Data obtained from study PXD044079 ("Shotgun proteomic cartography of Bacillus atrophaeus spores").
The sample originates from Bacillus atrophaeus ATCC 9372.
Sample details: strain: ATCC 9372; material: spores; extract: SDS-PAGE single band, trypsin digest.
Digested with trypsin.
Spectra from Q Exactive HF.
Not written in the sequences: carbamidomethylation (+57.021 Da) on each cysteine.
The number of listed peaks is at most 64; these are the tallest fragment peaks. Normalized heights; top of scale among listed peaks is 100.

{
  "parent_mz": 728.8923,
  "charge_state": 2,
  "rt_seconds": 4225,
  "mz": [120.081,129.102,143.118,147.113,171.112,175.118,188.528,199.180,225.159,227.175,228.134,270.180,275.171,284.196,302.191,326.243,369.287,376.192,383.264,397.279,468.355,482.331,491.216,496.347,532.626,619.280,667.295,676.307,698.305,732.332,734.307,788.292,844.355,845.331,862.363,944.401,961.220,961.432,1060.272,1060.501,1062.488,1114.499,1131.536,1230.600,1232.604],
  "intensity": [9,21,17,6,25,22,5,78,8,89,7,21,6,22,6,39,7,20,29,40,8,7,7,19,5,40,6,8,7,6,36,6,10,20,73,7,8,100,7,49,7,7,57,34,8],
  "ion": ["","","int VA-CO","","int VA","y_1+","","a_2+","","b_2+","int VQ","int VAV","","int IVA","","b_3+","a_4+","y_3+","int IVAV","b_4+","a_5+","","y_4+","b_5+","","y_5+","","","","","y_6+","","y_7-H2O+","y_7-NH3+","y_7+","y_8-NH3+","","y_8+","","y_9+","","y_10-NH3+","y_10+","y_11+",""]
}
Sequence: LIVAVVQDQDSNR (very strong)
Elemental formula: C61H105N19O22; Calculated mass: 1455.7682 Da; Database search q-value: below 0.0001; Source protein: YaaQ (BATR1942_18755, A0ABM5M3J2); Protein's organism: Bacillus atrophaeus; Order not shown by the fragments: S11-N12